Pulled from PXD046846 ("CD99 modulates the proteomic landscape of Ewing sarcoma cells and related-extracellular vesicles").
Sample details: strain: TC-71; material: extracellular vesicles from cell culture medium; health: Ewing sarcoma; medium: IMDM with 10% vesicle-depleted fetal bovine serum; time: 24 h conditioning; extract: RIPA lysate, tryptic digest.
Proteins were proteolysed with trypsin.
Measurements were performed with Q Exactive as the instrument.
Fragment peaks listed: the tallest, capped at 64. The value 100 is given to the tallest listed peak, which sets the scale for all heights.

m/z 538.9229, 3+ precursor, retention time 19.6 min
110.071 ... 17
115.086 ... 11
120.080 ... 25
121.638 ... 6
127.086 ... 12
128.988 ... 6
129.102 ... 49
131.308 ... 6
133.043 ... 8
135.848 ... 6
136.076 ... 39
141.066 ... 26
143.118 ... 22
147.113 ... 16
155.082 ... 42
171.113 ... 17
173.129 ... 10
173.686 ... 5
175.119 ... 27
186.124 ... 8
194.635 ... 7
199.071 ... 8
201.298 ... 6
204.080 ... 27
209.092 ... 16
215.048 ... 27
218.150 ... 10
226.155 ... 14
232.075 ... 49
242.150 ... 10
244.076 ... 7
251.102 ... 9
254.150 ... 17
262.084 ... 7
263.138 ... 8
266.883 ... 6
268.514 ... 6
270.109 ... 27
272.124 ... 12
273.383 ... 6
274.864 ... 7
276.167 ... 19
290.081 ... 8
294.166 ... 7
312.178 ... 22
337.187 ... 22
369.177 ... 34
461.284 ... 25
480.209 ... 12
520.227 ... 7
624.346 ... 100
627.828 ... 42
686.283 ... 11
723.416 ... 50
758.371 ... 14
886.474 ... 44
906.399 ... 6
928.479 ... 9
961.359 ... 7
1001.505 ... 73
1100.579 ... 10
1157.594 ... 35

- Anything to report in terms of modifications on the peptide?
  Yes (carbamidomethylation on C2 and carbamidomethylation on K11).

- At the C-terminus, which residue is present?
  Arginine, written R.

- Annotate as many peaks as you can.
  127.086 internal PG-CO | 133.043 imm. C(cam) | 136.076 imm. Y | 155.082 internal PG | 175.119 y1 | 204.080 a2 | 232.075 b2 | 254.150 internal PGV | 262.084 internal C[Carbamidomethyl]E-CO | 263.138 internal YV | 272.124 internal GVD | 276.167 y2 | 290.081 internal C[Carbamidomethyl]E | 369.177 internal PGVD | 461.284 y3 | 624.346 y4 | 627.828 y10^2 | 723.416 y5 | 886.474 y6 | 1001.505 y7 | 1100.579 y8 | 1157.594 y9

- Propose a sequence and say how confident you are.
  {"AC[Carbamidomethyl]EPGVDYVYK[Carbamidomethyl]TR": "90%"}

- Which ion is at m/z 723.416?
  m/z: 723.416 | Ion: y5 | Description: the last 5 residues (VYKTR), charge 1+

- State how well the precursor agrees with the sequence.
  Since the calculated m/z is 538.9242, the error works out to -2.4 ppm.